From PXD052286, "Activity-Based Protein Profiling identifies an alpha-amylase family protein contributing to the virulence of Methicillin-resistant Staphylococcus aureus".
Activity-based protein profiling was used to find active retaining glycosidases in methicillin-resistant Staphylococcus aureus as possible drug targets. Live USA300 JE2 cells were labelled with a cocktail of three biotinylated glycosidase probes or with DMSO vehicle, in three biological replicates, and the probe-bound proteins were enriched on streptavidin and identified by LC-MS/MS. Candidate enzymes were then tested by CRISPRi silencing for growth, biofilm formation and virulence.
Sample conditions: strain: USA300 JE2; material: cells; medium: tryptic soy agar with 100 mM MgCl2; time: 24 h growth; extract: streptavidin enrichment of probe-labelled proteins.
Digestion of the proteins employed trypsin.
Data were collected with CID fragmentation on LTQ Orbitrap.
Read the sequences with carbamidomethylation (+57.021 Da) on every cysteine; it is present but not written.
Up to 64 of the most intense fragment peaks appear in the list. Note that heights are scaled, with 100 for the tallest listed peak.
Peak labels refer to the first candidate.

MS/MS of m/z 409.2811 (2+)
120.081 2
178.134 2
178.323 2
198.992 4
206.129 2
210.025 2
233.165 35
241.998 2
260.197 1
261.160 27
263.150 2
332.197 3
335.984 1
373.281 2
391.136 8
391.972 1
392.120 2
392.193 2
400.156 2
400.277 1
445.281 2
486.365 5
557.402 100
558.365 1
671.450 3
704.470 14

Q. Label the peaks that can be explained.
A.
  260.20 y2 +IK
  373.28 y3 +L
  486.37 y4 +L
  557.40 y5 +A
  704.47 y6 +F
  261.16 b2 +LF
  332.20 b3 +A
  445.28 b4 +L
  558.37 b5 +L
  671.45 b6 +I
  233.17 a2
  400.28 precursor-H2O++
  120.08 imm F

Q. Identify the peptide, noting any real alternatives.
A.
  LFALLIK - 0.99

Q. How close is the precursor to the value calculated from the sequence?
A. Theoretical m/z 409.2809; mass error +0.4 ppm.

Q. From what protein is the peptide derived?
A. Uncharacterized peptidase SAV1708 (SAV1708, Q99TF5), residues 41 to 47.

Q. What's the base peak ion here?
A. That peak, m/z 557.402, is y5: the last 5 residues (ALLIK), charge 1+.

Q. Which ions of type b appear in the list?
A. b2, b3, b4, b5 and b6.